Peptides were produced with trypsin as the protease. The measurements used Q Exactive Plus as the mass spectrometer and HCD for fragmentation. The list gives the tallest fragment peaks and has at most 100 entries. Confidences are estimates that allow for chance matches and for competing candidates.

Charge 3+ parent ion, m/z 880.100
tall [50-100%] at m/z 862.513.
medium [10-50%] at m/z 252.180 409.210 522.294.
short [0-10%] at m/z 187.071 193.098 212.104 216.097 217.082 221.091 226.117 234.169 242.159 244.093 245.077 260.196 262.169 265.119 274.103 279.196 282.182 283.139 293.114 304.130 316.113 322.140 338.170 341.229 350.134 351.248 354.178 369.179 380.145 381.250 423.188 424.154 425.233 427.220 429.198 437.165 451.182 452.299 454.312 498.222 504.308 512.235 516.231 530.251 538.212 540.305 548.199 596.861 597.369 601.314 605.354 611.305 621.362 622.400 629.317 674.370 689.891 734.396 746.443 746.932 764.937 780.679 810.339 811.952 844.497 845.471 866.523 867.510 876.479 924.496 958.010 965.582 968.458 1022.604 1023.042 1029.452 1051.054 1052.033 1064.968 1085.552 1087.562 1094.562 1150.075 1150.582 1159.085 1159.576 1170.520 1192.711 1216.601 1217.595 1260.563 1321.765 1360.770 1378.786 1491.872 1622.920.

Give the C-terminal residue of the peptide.
Lysine (K).

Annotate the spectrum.
y2 = 279.196, y4 = 504.308, y5 = 605.354, y6 = 734.396, y7 = 866.523, y8 = 965.582, y9 = 1022.604, y11 = 1192.711, y11 2+ = 596.861, y12 = 1321.765, y13 = 1378.786, y13 2+ = 689.891, y14 = 1491.872, y14 2+ = 746.443, y15 = 1622.920, y15 2+ = 811.952, y16 2+ = 876.479, y17 2+ = 958.010, y19 2+ = 1051.054, y20 2+ = 1094.562, y21 2+ = 1159.085, b3 = 322.140, b4 = 451.182, b5 = 538.212, y2-NH3 = 262.169, y13-H2O = 1360.770, y20-H2O 2+ = 1085.552, y21-H2O 2+ = 1150.075, y21-NH3 2+ = 1150.582, b3-H2O = 304.130, a4 = 423.188, GEG internal = 244.093, ESG internal = 274.103, GYE internal = 350.134, PQQ internal = 354.178, YES internal = 380.145, YEM internal = 424.154, GYES internal = 437.165, y21 2+ 13C = 1159.576

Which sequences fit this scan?
TGYESGEYEMLGEGLGVK(+4)ETPQQK(+4) [0.99]